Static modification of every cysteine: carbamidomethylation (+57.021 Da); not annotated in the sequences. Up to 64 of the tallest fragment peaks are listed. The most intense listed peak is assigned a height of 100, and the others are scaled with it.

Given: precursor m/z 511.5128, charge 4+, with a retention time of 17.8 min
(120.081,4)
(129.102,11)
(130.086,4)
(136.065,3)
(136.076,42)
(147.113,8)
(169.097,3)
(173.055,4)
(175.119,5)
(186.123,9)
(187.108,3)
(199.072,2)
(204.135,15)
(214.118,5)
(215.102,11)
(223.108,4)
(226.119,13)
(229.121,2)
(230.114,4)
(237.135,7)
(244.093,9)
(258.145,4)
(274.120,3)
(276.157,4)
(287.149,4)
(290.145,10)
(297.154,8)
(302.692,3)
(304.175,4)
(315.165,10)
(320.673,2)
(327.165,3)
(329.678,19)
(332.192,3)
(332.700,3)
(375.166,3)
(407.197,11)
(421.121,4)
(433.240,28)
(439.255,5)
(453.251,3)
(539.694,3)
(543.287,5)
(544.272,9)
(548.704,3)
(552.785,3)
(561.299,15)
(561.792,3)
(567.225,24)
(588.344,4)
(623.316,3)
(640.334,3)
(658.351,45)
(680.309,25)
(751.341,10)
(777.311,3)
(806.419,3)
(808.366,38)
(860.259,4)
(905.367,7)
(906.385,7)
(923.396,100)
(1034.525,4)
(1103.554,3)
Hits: {"FRKPYNVESYTPQTQGK": "99%"}
Modifications: none
Calculated mass: 2042.0221 Da
Intensity explained: 42%
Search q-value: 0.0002
Protein match: Complement component C8 beta chain (C8B, P07358)
Species: Homo sapiens
Residues whose order the peaks leave open: F1-R2, K3-N6, S9-T11
Explained peaks: 120.081 is immonium F, 129.102 is y1-H2O, 130.086 is y1-NH3, 136.076 is immonium Y, 147.113 is y1, 186.123 is y2-H2O, 187.108 is y2-NH3, 204.135 is y2, 287.149 is b2-NH3, 304.175 is b2, 315.165 is y3-NH3, 320.673 is y6-H2O 2+, 327.165 is internal TPQ, 329.678 is y6 2+, 332.192 is y3, 375.166 is internal PYN, 433.240 is y4, 453.251 is b7 2+, 543.287 is y5-H2O, 544.272 is y5-NH3, 552.785 is b9-NH3 2+, 561.299 is y5, 640.334 is y6-H2O, 658.351 is y6, 806.419 is b6, 1034.525 is b8, 1103.554 is b9-H2O
Likely interfering peptide: VDGALCMEK [z=2] - 215.102 is b2, 276.157 is y2, 407.197 is y3, 567.225 is y4, 680.309 is y5, 751.341 is y6, 808.366 is y7, 923.396 is y8

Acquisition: Material from Homo sapiens was analysed. Recorded for this sample: material: serum; clinical group: HLA-conferred type 1 diabetes risk. The peptides result from digestion with trypsin. The fragmentation method was HCD, and the measurements were made on Q Exactive HF.